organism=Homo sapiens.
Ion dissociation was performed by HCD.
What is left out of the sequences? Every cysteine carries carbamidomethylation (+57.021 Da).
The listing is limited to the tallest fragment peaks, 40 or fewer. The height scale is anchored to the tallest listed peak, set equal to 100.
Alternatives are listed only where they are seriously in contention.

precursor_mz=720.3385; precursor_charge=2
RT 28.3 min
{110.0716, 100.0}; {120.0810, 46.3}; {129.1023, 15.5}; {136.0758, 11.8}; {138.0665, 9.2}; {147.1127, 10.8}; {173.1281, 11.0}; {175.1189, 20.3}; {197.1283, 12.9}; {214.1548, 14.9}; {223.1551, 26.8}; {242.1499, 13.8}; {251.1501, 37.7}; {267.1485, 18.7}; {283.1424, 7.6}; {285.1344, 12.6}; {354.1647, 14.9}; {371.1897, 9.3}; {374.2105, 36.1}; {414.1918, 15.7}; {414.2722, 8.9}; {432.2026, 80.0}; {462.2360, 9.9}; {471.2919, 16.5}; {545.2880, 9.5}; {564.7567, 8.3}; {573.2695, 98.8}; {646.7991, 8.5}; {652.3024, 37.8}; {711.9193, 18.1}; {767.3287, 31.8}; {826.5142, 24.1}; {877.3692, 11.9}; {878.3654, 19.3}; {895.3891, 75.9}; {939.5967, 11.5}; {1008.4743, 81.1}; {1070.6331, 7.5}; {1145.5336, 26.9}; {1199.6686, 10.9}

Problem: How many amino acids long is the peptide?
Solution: 11 amino acid residues.

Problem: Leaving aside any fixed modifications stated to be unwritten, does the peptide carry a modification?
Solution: No, none to report.

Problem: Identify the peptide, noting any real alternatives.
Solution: FFHLQDYDQAR
Confidence: 99%
Lower-ranked matches: -

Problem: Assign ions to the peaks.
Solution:
110.0716: H immonium
120.0810: F immonium
136.0758: Y immonium
175.1189: y1
214.1548: LQ-CO internal
223.1551: HL-CO internal
242.1499: LQ internal
251.1501: HL internal
267.1485: a2
285.1344: FH internal
374.2105: y3
414.1918: b3-H2O
432.2026: b3
545.2880: b4
564.7567: y9-NH3++
573.2695: y9++
646.7991: y10++
652.3024: y5
767.3287: y6
877.3692: y7-H2O
878.3654: y7-NH3
895.3891: y7
1008.4743: y8
1145.5336: y9

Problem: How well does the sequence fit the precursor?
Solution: By calculation the m/z is 720.3388, which means an error of -0.4 ppm.

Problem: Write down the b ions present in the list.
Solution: b3 and b4.

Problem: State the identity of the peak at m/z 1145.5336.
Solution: At m/z 1145.5336 the ion is y9, which denotes the last 9 residues (HLQDYDQAR), charge 1+.